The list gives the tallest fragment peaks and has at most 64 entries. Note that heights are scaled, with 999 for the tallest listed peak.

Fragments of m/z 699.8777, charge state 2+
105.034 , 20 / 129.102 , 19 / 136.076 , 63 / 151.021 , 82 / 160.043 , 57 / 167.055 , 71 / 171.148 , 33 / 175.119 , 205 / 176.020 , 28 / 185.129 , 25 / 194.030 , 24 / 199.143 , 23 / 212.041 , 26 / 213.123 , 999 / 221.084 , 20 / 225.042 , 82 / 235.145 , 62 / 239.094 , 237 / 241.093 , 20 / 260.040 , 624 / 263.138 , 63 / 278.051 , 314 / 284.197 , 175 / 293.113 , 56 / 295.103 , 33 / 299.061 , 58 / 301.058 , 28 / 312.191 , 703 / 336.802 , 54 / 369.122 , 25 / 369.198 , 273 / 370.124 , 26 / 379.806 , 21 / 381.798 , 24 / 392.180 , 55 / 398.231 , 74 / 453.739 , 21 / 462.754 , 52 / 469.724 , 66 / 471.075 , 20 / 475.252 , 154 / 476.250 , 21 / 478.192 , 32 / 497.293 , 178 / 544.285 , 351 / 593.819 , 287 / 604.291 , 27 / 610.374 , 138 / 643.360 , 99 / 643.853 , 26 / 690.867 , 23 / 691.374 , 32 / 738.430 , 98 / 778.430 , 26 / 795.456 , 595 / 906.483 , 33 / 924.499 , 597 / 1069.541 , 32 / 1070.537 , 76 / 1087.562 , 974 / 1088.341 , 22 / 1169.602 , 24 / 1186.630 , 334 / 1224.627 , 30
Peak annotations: immonium Y = 136.076, internal-VV-CO = 171.148, y1 = 175.119, a2 = 185.129, internal-VV = 199.143, b2 = 213.123, internal-VY-CO = 235.145, internal-VY = 263.138, a3 = 284.197, internal-YE = 293.113, b3 = 312.191, y3 = 369.198, internal-VYE = 392.180, y7^2 = 398.231, y8^2 = 462.754, b4 = 475.252, internal-YEGQ = 478.192, y4 = 497.293, b10^2 = 544.285, y10^2 = 593.819, b5 = 604.291, y5 = 610.374, y11^2 = 643.360, parent-H2O^2 = 690.867, parent-H2O^2 13C = 691.374, y6 = 738.430, y7-NH3 = 778.430, y7 = 795.456, y8-H2O = 906.483, y8 = 924.499, y9-H2O = 1069.541, b10-NH3 = 1070.537, b10 = 1087.562, y10-NH3 = 1169.602, y10 = 1186.630, b11 = 1224.627
Candidate sequences:
1. [Acetyl]-AVVYEGQLKGHR 0.99
Mods: acetylation on the N-terminus
Error: -0.5 ppm
Matched intensity: 77%
Bonds covered: 11 of 11
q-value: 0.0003
Species: Trypanosoma cruzi
Precursor neutral mass: 1397.741 Da
Stretches of unproven order: none

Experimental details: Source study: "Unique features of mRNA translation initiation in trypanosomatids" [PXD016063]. Species in the dataset: Leishmania tarentolae and Trypanosoma cruzi strain CL Brener. Proteolytic enzyme: trypsin. These spectra were measured on Q Exactive.